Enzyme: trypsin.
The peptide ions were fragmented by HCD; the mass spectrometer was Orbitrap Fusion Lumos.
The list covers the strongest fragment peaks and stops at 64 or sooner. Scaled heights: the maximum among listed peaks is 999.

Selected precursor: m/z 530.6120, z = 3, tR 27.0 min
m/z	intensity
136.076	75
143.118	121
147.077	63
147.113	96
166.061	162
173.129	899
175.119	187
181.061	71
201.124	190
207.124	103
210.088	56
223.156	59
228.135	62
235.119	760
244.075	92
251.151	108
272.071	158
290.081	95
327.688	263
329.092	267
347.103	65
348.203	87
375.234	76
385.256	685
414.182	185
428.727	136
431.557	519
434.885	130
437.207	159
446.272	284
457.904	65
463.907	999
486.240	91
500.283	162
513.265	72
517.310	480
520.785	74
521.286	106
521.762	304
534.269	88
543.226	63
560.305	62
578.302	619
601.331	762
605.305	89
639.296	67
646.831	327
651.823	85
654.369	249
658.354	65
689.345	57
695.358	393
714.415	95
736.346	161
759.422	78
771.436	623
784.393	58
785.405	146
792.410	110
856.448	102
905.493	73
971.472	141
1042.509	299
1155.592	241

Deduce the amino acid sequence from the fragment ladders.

The precursor at m/z 530.6120, charge 3+, has a neutral mass of 1588.814 Da.

y ladder from the C-terminus, baseline water + proton = 19.018:
y1 175.119: +156.101 = R
y3 375.234: +200.115 = a gap that fits L/I + S, or T + V (order open)
y4 446.272: +71.038 = A
y5 517.310: +71.038 = A
y6 654.369: +137.059 = H
y7 785.405: +131.036 = M
y8 856.448: +71.043 = A
y9 971.472: +115.024 = D
y10 1042.509: +71.037 = A
y11 1155.592: +113.083 = L/I
Taking the last y ion from MH+ leaves 434.23 = a gap of unknown composition

Reading, N- to C-terminus: [434.23]LADAMHAA[200.115]R (unresolved stretches are given as masses). L is written for L/I.

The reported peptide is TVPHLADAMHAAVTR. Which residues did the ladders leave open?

434.23 Da is TVPH, whose residues add up to 434.228.
200.115 Da is VT, whose residues add up to 200.116.
Peptide mass: 1588.814 Da (calculated).

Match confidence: firm
Interpreted peaks: 175.12 [y1 +R], 375.23 [y3 +VT], 446.27 [y4 +A], 517.31 [y5 +A], 654.37 [y6 +H], 327.69 [y6²⁺], 785.41 [y7 +M], 856.45 [y8 +A], 428.73 [y8²⁺], 971.47 [y9 +D], 486.24 [y9²⁺], 1042.51 [y10 +A], 521.76 [y10²⁺], 1155.59 [y11 +L], 578.30 [y11²⁺], 646.83 [y12²⁺ +H], 431.56 [y12³⁺], 695.36 [y13²⁺ +P], 463.91 [y13³⁺], 201.12 [b2 +TV], 500.28 [y5-NH3], 173.13 [a2], 207.12 [internal PH-CO], 223.16 [internal HL-CO], 235.12 [internal PH], 251.15 [internal HL], 348.20 [internal PHL], 534.27 [internal PHLAD], 605.31 [internal PHLADA]
Looks chimeric with: EC[Carbamidomethyl]GITDPLR, 2+, precursor 530.76. Ions: 290.08 [b2], 347.10 [b3], 385.26 [y3], 601.33 [y5], 714.42 [y6], 771.44 [y7]